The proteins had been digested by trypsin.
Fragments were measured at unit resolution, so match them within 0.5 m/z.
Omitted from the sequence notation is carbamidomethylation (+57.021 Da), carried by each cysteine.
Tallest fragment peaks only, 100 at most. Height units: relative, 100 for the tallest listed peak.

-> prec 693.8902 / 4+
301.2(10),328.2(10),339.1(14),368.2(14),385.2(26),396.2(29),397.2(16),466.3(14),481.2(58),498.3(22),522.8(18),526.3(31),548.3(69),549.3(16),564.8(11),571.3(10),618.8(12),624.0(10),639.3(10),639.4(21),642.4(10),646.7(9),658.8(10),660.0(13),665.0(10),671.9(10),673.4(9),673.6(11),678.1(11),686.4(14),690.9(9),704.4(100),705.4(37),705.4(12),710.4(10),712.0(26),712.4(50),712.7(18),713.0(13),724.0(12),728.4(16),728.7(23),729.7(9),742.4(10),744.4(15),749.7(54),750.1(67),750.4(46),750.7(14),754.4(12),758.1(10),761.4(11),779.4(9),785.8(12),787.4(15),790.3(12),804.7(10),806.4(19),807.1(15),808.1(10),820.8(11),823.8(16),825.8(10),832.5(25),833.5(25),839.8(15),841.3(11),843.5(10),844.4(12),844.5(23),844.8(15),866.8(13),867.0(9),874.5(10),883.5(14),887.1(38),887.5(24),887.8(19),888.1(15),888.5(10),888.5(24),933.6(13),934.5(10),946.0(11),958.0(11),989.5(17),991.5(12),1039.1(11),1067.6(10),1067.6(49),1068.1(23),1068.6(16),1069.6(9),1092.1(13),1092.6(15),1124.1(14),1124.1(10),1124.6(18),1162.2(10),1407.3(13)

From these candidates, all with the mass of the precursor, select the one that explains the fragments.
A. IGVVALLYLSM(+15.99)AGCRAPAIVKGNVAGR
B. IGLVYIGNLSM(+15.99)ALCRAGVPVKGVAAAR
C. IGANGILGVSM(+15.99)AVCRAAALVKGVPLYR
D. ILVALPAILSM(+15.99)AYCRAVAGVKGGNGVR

C; IGANGILGVSM(+15.99)AVCRAAALVKGVPLYR. b and y ion matches: 4 for A, 8 for B, 24 for C and 11 for D.

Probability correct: 99%
Identified fragments:
548.3 → y4+
704.4 → y6+
832.5 → y7+
946.0 → y17++
989.5 → y18++
1039.1 → y19++
1067.6 → y20++
712.4 → y20+++
1124.1 → y21++
750.1 → y21+++
887.1 → y26+++
526.3 → b6+
639.4 → b7+
686.4 → y6-H2O+
339.1 → b4-NH3+
396.2 → b5-NH3+
328.2 → a4+
385.2 → a5+
498.3 → a6+
787.4 → y14++ or y22+++
549.3 → y4+ 13C
705.4 → y6+ 13C